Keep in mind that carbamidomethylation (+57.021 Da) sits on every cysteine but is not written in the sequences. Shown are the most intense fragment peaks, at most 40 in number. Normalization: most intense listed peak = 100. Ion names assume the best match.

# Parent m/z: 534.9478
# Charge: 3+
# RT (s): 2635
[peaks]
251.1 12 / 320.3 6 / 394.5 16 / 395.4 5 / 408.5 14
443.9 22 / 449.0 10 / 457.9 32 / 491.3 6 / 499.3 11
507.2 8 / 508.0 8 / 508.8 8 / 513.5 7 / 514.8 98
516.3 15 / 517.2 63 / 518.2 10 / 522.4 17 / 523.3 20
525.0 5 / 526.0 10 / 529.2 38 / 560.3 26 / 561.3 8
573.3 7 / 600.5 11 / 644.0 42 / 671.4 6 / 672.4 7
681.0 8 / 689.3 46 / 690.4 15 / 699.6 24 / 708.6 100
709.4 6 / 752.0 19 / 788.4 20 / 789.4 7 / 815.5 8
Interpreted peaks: 560.3 (y5); 689.3 (y6 +E); 788.4 (y7 +V); 394.5 (y7++); 516.3 (y9++ +EI); 681.0 (y12++ +KSD); 815.5 (b7); 408.5 (b7++); 457.9 (b8++ +V); 522.4 (b9++ +E); 671.4 (y6-H2O); 529.2 (precursor-H2O+++); 561.3 (y5 isotope); 690.4 (y6 isotope); 789.4 (y7 isotope)
Leading candidate: NKKSDEIVEGENLK (confidence 99%)
Theoretical neutral mass: 1601.8261 Da
Precursor mass error: -2.8 ppm
Intensity explained: 35%
Observed mass: 1601.822 Da

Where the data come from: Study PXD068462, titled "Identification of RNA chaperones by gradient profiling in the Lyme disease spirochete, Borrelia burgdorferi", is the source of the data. Species sampled: Borreliella burgdorferi. Sample details: run type: fraction series; strain: B31-5A4; material: cell lysate; medium: BSK-II medium; extract: glycerol gradient 10-40% fraction; fraction: fraction 5. Peptides were produced with trypsin as the protease. Acquisition details: instrument LTQ Orbitrap Velos, fragmentation CID. Low-resolution MS/MS; allow 0.5 m/z on fragment masses.